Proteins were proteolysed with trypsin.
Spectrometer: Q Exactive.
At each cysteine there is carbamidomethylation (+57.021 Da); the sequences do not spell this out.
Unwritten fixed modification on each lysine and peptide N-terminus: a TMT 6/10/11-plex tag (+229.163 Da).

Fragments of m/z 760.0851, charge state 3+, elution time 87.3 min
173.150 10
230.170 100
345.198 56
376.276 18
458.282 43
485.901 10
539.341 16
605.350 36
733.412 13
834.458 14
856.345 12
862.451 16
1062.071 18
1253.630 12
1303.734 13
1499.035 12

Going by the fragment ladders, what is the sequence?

Precursor record: m/z 760.0851 | charge 3+ | neutral mass 2277.233 Da.

y series read C-terminus first; origin at water plus a proton (19.018):
y1 376.276: +357.258 = K(+229.16)
y2 539.341: +163.065 = Y
y? 1303.734: +764.393 = a gap, not read here
Whole peptide (MH+) minus the last y ion: 974.51 = a gap, not read here

The b-ion series, read from the N-terminus, with a start of 1.007 (one proton):
b1 345.198: +344.191 = D with the terminal +229.16
b2 458.282: +113.084 = L/I
b3 605.350: +147.068 = F
b4 733.412: +128.062 = Q
b5 862.451: +129.039 = E
b? 1253.630: +391.179 = a gap, not read here

From b 862.451, y 1303.734 and the neutral mass: 113.06 = L/I
From b 1253.630, y 1303.734 and the neutral mass: 278.12 = a gap (could be F + M, in either order)
From b 1253.630, y 539.341 and the neutral mass: 486.28 = a gap, not read here

Result: DLFQEL<278.12><486.28>YK, incomplete where a mass is shown. Any L could be I.

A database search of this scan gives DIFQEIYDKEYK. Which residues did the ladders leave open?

278.12 = YD (calculated 278.090)
486.28 = K[TMT6plex]E (calculated 486.300)
Total: 2277.250 Da calculated, 2277.233 Da from the precursor.

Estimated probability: 0.99
Ion assignments:
* 230.170 = cleaved tag
* 345.198 = b_1
* 376.276 = y_1
* 458.282 = b_2
* 539.341 = y_2
* 605.350 = b_3
* 733.412 = b_4
* 834.458 = a_5
* 862.451 = b_5
* 1253.630 = b_8
* 1303.734 = y_6